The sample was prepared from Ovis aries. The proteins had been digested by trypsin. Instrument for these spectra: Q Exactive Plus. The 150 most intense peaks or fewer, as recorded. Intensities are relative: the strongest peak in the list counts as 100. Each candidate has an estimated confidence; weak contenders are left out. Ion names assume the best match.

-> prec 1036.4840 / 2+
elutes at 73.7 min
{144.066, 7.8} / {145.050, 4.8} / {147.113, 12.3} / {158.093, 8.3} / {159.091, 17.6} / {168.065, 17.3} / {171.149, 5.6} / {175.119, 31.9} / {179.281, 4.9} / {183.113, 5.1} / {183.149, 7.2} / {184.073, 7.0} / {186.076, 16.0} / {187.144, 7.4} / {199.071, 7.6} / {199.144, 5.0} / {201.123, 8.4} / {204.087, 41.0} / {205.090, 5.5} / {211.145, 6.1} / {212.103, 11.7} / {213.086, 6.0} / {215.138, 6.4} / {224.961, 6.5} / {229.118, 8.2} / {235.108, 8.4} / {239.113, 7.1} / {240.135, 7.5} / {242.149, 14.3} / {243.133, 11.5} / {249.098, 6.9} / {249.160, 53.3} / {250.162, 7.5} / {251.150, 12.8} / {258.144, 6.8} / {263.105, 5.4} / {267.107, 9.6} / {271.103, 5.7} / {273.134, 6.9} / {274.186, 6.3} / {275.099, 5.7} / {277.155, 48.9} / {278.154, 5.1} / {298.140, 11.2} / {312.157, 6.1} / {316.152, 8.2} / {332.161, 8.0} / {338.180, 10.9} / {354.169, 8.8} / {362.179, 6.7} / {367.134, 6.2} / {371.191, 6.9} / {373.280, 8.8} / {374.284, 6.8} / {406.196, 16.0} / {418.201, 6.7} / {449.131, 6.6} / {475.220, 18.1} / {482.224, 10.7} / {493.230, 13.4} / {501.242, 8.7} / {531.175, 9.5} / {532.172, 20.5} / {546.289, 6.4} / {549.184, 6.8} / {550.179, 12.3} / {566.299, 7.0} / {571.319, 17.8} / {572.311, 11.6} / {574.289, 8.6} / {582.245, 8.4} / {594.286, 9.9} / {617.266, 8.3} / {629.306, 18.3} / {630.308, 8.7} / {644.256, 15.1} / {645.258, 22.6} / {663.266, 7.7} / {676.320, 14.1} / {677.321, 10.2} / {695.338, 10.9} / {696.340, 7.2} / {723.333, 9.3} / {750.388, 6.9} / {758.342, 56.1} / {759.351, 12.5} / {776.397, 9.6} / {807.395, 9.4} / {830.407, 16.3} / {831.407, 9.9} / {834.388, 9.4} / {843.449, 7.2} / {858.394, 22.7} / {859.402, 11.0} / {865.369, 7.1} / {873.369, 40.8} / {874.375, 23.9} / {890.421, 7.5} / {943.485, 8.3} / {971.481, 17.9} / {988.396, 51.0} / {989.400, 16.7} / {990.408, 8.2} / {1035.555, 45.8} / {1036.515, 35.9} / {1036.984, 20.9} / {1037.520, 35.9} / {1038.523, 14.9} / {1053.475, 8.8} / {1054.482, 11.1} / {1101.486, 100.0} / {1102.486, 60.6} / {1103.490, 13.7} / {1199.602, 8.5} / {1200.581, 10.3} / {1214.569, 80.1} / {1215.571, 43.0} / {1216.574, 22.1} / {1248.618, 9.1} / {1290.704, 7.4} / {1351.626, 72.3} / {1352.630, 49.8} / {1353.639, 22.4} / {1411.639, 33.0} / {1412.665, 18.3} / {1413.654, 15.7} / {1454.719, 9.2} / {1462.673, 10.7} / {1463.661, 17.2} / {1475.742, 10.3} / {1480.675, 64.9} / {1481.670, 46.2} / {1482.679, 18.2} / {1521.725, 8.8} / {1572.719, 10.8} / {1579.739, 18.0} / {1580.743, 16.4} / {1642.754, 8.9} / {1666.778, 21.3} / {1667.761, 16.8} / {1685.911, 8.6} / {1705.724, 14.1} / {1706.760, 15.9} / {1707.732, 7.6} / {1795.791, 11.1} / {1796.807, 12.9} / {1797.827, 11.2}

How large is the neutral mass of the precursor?
2070.953 Da, which is the difference m/z − 1.00728 multiplied by 2.

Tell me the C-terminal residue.
Arginine (R).

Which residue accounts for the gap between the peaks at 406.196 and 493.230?
Measured gap 87.034 versus residue mass 87.032: a match to serine (S).

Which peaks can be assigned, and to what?
175.119 → y1
338.180 → y2
501.242 → y3
629.306 → y4
758.342 → y5
873.369 → y6
988.396 → y7
1101.486 → y8
1214.569 → y9
1351.626 → y10
676.320 → y10^2+
1480.675 → y11
1579.739 → y12
1666.778 → y13
1795.791 → y14
277.155 → b2
406.196 → b3
493.230 → b4
858.394 → b7
971.481 → b8
1199.602 → b10
158.093 → y1-17
1462.673 → y11-18
1463.661 → y11-17
475.220 → b4-18
574.289 → b5-18
249.160 → a2
830.407 → a7
943.485 → a8
201.123 → int VE-28
215.138 → int LE-28
229.118 → int VE
239.113 → int EH-28
243.133 → int LE
249.098 → int EH-18
251.150 → int HL
267.107 → int EH
298.140 → int ESV-18
316.152 → int ESV
250.162 → a2 13C
630.308 → y4 13C
759.351 → y5 13C
831.407 → a7 13C
859.402 → b7 13C
874.375 → y6 13C
989.400 → y7 13C
990.408 → y7 13C2
1102.486 → y8 13C
1103.490 → y8 13C2
1215.571 → y9 13C
1216.574 → y9 13C2
1352.630 → y10 13C
1353.639 → y10 13C2
1481.670 → y11 13C
1482.679 → y11 13C2
1580.743 → y12 13C
1796.807 → y14 13C

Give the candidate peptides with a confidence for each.
YLESVEHLLDDEQYYR (prob. 99%)

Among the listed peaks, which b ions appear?
b2, b3, b4, b7, b8 and b10.

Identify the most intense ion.
Assignment for m/z 1101.486: y8, i.e. the last 8 residues (LDDEQYYR), charge 1+.

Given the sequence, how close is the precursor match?
Error 0.0 ppm vs. calculated m/z 1036.4840.